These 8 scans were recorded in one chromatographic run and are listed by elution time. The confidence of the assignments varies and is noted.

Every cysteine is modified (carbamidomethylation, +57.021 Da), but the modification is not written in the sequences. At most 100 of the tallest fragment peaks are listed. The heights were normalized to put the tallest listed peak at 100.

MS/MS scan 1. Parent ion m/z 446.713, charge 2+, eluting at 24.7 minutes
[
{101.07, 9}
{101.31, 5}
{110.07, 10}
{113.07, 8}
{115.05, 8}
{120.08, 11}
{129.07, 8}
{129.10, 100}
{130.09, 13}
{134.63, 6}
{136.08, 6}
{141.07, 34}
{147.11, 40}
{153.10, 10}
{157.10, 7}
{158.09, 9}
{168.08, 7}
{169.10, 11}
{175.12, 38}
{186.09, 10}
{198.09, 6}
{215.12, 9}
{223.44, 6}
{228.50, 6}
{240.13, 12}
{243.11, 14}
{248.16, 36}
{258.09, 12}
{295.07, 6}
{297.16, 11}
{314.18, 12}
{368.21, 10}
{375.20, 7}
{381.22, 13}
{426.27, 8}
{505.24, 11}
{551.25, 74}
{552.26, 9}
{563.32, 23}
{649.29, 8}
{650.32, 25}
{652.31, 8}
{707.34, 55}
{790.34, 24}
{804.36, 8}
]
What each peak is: 129.10 [y1-18], 551.25 [y5], 707.34 [y7], 147.11 [y1], 248.16 [y2], 650.32 [y6], 243.11 [b4], 130.09 [y1-17], 186.09 [b3], 158.09 [a3], 215.12 [a4], 115.05 [b2], 168.08 [b3-18]
Putative peptide: GGAGVGS(fo)MTK
Reliability: 85%

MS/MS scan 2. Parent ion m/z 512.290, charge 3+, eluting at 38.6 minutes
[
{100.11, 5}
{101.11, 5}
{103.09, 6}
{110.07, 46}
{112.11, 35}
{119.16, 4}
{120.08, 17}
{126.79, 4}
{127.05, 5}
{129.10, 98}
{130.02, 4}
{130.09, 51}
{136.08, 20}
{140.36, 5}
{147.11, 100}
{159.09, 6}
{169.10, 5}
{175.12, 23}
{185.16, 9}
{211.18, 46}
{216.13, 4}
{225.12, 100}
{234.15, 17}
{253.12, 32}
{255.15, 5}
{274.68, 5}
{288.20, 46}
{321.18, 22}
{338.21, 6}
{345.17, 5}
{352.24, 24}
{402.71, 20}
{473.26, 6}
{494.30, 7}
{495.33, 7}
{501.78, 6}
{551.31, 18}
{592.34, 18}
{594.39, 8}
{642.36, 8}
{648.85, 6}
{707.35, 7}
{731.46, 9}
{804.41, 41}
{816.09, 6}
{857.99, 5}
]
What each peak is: 147.11 [y1], 129.10 [y1-18], 130.09 [y1-17], 211.18 [a2], 110.07 [immonium H], 804.41 [y8], 321.18 [y3], 402.71 [y8^2+], 551.31 [b10^2+], 592.34 [y6], 234.15 [y2], 731.46 [b6], 594.39 [b5], 642.36 [b12-18^2+], 495.33 [b4], 707.35 [y7], 648.85 [y12^2+], 473.26 [y5-18], 101.11 [immonium K], 216.13 [y2-18]
Putative peptide: (+26)-VLKQVHPDTGISSK
Reliability: 85%

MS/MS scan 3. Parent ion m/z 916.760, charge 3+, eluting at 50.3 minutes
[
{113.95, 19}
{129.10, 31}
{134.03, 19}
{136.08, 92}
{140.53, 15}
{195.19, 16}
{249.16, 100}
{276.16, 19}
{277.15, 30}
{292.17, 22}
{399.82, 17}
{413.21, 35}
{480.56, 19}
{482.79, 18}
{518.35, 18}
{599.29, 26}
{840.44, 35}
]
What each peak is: 249.16 [a2], 136.08 [immonium Y], 840.44 [y6], 413.21 [y3], 129.10 [y1-18], 277.15 [b2], 599.29 [y4], 292.17 [int YK], 276.16 [y2]
Putative peptide: YIYKGFESPSDN(deam)SSAM(ox)LLQWHEK as its M+1 isotope
Reliability: 45%
Other contenders: YIYKGFESPSDNSSAM(ox)LLQWHEK as its M+2 isotope [10%]
The extra dalton could be deamidation or an isotope peak.

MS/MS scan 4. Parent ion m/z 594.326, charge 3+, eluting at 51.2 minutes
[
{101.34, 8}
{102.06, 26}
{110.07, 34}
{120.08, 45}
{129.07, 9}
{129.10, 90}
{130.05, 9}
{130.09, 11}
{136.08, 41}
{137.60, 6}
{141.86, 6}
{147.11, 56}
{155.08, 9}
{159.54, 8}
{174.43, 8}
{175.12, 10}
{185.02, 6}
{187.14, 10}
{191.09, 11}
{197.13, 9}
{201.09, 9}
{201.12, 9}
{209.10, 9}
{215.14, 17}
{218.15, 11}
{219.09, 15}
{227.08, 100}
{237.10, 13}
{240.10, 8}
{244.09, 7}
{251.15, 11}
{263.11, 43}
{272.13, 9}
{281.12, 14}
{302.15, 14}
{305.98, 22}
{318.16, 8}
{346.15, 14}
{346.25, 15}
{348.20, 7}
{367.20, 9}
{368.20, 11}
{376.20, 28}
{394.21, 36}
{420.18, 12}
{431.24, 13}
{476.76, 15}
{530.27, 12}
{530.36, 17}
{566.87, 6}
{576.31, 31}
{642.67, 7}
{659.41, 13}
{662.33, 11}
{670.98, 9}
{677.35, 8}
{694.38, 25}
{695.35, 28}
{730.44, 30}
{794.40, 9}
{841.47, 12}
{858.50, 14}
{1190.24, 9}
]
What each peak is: 129.10 [y1-18], 147.11 [y1], 120.08 [immonium F], 263.11 [b2-18], 394.21 [b3], 110.07 [immonium H], 730.44 [y7], 376.20 [b3-18], 695.35 [b6], 102.06 [immonium E], 694.38 [y13^2+], 530.36 [y5], 346.25 [y3], 858.50 [y8], 281.12 [b2], 302.15 [int PGF], 659.41 [y6], 530.27 [b5-18], 841.47 [y8-17], 130.09 [y1-17], 218.15 [y2], 251.15 [int HL], 155.08 [int PG], 201.09 [int AE], 272.13 [int AEA], 201.12 [y2-17], 348.20 [int HLP]
Putative peptide: (ac)-THLPGFVEQAEALKAK
Reliability: 90%

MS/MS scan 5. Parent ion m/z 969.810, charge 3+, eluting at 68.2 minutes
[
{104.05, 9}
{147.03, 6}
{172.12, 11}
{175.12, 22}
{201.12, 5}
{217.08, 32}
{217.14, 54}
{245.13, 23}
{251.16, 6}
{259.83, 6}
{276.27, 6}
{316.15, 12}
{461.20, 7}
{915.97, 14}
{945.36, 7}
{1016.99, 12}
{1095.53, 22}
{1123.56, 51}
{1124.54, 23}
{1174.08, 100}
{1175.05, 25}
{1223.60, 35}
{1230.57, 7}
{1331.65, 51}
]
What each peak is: 1174.08 [y21^2+], 217.14 [a2], 1123.56 [y20^2+], 1331.65 [y24^2+], 1223.60 [y22^2+], 217.08 [int SE], 245.13 [b2], 175.12 [y1], 915.97 [y15^2+], 1016.99 [y17^2+], 316.15 [int SEV], 104.05 [immonium M], 461.20 [b4], 201.12 [int IS]
Putative peptide: MISEVTGGVSDTISYRDFVNMMLGKR as its M+1 isotope
Reliability: 90%

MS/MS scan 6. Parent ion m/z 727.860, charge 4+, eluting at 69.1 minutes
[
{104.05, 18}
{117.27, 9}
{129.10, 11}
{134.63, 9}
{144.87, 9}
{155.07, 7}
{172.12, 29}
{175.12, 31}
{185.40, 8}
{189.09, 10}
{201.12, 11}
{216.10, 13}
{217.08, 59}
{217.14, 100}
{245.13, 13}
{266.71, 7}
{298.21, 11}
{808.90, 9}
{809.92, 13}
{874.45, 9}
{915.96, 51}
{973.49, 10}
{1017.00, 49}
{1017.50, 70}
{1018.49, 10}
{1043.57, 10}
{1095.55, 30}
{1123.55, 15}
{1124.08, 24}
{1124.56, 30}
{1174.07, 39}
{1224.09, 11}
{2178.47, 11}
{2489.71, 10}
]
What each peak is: 217.14 [a2], 1017.50 [y17^2+ iso1], 217.08 [int SE], 915.96 [y15^2+], 1017.00 [y17^2+], 1174.07 [y21^2+], 175.12 [y1], 104.05 [immonium M], 1123.55 [y20^2+], 245.13 [b2], 216.10 [int TGG], 201.12 [int IS], 189.09 [int SE-28], 973.49 [y16^2+], 808.90 [y13^2+], 874.45 [b9]
Putative peptide: MISEVTGGVSDTISYRDFVNMMLGKR as its M+2 isotope
Reliability: 90%

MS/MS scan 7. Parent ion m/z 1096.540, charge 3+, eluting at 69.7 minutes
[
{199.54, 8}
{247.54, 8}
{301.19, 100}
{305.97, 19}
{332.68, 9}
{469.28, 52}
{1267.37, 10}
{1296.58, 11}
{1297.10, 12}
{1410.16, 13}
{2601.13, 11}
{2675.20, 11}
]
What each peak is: 301.19 [y3], 469.28 [y5], 1410.16 [b25^2+], 1297.10 [b23^2+]
Putative peptide: ISEEALRADGFGDN(deam)PFYHCLVAEILPAPGK
Reliability: 50%
Other contenders: ISEEALRADGFGDNPFYHCLVAEILPAPGK as its M+1 isotope [5%]
The extra dalton could be deamidation or an isotope peak.

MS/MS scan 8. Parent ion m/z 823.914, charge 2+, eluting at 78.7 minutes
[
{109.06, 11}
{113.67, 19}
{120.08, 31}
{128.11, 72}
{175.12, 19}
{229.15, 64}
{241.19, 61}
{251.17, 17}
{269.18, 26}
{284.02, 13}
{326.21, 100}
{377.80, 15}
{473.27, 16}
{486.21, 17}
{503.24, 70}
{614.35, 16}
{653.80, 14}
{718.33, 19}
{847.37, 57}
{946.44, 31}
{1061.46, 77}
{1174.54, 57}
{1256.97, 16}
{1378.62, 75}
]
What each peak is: 326.21 [b3], 1061.46 [y9], 1378.62 [y12], 128.11 [a1], 503.24 [y4], 241.19 [a2], 1174.54 [y10], 847.37 [y7], 946.44 [y8], 120.08 [immonium F], 269.18 [b2], 718.33 [y6], 175.12 [y1], 486.21 [y4-17], 251.17 [b2-18], 473.27 [b4]
Putative peptide: (ac)-LLGFLDVENTPCAR
Reliability: 85%

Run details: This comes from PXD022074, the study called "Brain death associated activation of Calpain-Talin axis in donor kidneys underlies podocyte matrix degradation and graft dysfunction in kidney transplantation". Sample: Homo sapiens. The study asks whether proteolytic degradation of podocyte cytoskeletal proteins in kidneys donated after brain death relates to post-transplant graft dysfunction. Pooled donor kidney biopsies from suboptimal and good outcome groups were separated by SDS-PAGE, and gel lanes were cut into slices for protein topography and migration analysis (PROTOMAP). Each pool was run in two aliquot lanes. The peptides result from digestion with trypsin. Data acquired on Q Exactive HF.